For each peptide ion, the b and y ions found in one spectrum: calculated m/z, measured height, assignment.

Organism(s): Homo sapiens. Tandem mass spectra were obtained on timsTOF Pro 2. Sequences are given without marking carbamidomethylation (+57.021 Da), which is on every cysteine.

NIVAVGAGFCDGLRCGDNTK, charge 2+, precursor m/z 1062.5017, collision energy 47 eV
398.2398: 82 b4
497.3082: 100 b5
534.2518: 82 y5
829.4567: 82 b9
963.4677: 86 y8
1020.4891: 54 y9
1104.5143: 59 b11
1295.5468: 33 y11
1499.6366: 57 y13

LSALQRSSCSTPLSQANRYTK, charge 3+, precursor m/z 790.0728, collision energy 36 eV
385.2445: 6 b4
567.3250: 100 y4
589.3198: 73 y10^2+
596.2930: 43 b11^2+
752.4050: 24 y6
756.4363: 47 b7
967.4955: 32 y8
979.4973: 52 b18^2+
992.4869: 53 y17^2+
1003.4990: 22 b9
1061.0289: 31 b19^2+
1177.6324: 21 y10
1191.5786: 27 b11
1278.6801: 20 y11

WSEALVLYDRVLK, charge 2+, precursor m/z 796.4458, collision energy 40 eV
260.1969: 92 y2
474.1983: 49 b4
587.2824: 53 b5
686.3508: 42 b6
793.4567: 100 y6
906.5407: 69 y7
1005.6091: 53 y8
1118.6932: 70 y9
1189.7303: 32 y10
1318.7729: 17 y11
1332.6947: 62 b11

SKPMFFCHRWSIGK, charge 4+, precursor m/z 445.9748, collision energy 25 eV
522.2638: 91 y8^2+
590.3297: 68 y5
595.7980: 35 y9^2+
596.2811: 49 b9^2+
669.3322: 79 y10^2+
734.8525: 65 y11^2+
746.4308: 73 y6
883.4897: 57 y7
898.3950: 100 b7
1043.5204: 41 y8
1190.5887: 48 y9
1191.5551: 36 b9

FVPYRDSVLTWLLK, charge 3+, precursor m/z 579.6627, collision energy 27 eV
247.1441: 48 b2
436.7838: 86 y7^2+
537.8134: 23 y9^2+
559.3602: 48 y4
660.4079: 77 y5
739.3956: 38 b12^2+
745.9219: 92 y12^2+
773.4920: 100 y6
1077.5728: 9 b9

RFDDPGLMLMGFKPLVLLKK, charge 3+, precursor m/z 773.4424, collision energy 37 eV
275.2078: 53 y2
344.6561: 72 b6^2+
388.2918: 41 y3
401.1981: 72 b7^2+
419.2037: 59 b3
466.7184: 77 b8^2+
469.8417: 84 y8^2+
501.3759: 56 y4
523.2604: 57 b9^2+
534.2307: 69 b4
571.8867: 14 y10^2+
617.2914: 92 b11^2+
631.2834: 81 b5
637.4069: 48 y11^2+
688.3049: 46 b6
713.5284: 41 y6
754.8730: 81 b13^2+
801.3890: 50 b7
803.3995: 61 b14^2+
810.5811: 69 y7
816.0112: 38 y14^2+
893.0483: 100 y16^2+
932.4294: 90 b8
938.6761: 49 y8
950.5618: 44 y17^2+
966.0177: 76 b17^2+
1022.5598: 52 b18^2+
1045.5135: 57 b9
1085.7445: 50 y9
1086.6072: 51 b19^2+
1142.7660: 33 y10
1176.5540: 29 b10
1233.5754: 27 b11
1380.6439: 32 b12
1386.8905: 30 y12

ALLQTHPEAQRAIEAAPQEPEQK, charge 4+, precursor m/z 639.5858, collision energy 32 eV
275.1714: 69 y2
298.2125: 50 b3
428.2140: 77 y7^2+
481.2587: 49 b9^2+
499.2511: 49 y9^2+
501.2668: 53 y4
620.3144: 42 y11^2+
623.3386: 33 b11^2+
630.3093: 27 y5
664.3777: 50 b6
733.8835: 56 y13^2+
761.4305: 44 b7
815.4390: 42 b15^2+
850.9576: 80 b16^2+
855.4207: 31 y7
897.9527: 74 y16^2+
926.4578: 49 y8
946.4791: 100 y17^2+
963.5132: 47 b18^2+
997.4949: 36 y9
1015.0085: 46 y18^2+
1065.5323: 30 y19^2+
1126.5375: 13 y10

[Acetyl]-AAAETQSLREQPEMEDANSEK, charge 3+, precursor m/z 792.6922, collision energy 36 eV
256.1292: 34 b3
385.1718: 100 b4
477.2303: 3 y4
486.2195: 26 b5
548.2675: 37 y5
575.2401: 62 y10^2+
614.2780: 18 b6
614.3018: 43 b11^2+
663.2944: 44 y6
701.3101: 43 b7
781.8412: 37 y13^2+
792.3370: 31 y7
792.8698: 46 b14^2+
838.3832: 31 y14^2+
857.3911: 24 b15^2+
881.8992: 38 y15^2+
923.3775: 31 y8
945.9285: 19 y16^2+
950.4231: 18 b17^2+
970.4952: 40 b9
996.4524: 70 y17^2+
1052.4200: 24 y9
1060.9736: 36 y18^2+
1096.4922: 18 y19^2+
1099.5378: 9 b10
1149.4729: 39 y10
1227.5964: 8 b11
1453.6918: 30 b13

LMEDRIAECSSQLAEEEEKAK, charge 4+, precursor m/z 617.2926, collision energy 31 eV
431.7113: 13 y7^2+
475.2875: 29 y4
559.7521: 5 b9^2+
604.3301: 30 y5
674.8332: 59 y12^2+
733.3727: 39 y6
767.3554: 31 b13^2+
802.8740: 75 b14^2+
819.3698: 100 y14^2+
829.4236: 18 b7
862.4153: 61 y7
911.4304: 57 y16^2+
933.4524: 47 y8
1046.5364: 53 y9
1118.4969: 22 b9

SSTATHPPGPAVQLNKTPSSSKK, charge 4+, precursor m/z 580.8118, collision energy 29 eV
431.7533: 76 y8^2+
545.3168: 92 y10^2+
609.3461: 72 y11^2+
633.3566: 68 y6
734.4043: 56 y7
819.9623: 100 y16^2+
836.3897: 36 b9
862.4993: 79 y8
868.4887: 40 y17^2+
933.4424: 71 b10

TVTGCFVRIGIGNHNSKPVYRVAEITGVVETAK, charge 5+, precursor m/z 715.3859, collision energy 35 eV
302.1711: 36 b3
547.3086: 42 y5
768.4250: 31 y14^2+
804.4462: 64 y8
857.4281: 65 b16^2+
866.4856: 53 y16^2+
917.5302: 47 y9
921.4611: 57 b8
974.0491: 100 y18^2+
1031.0706: 69 y19^2+
1216.6783: 42 y12

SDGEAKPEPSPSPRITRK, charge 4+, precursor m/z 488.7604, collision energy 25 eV
477.7958: 76 y8^2+
521.3118: 34 y9^2+
569.8382: 72 y10^2+
634.3595: 38 y11^2+
682.8859: 100 y12^2+
746.9333: 46 y13^2+
782.4519: 43 y14^2+
814.3577: 26 b8
954.5844: 32 y8

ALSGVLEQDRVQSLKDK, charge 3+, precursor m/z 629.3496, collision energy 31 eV
262.1397: 23 y2
390.2347: 30 y3
428.2504: 17 b5
503.3188: 25 y4
541.3344: 20 b6
544.8066: 29 y9^2+
590.3508: 12 y5
608.8359: 41 y10^2+
673.3572: 39 y11^2+
718.4094: 20 y6
729.8992: 99 y12^2+
779.4334: 17 y13^2+
807.9441: 38 y14^2+
817.4778: 23 y7
851.4601: 100 y15^2+
870.4680: 28 b16^2+
908.0021: 24 y16^2+
1069.5636: 13 b10
1088.6058: 11 y9
1345.7070: 9 y11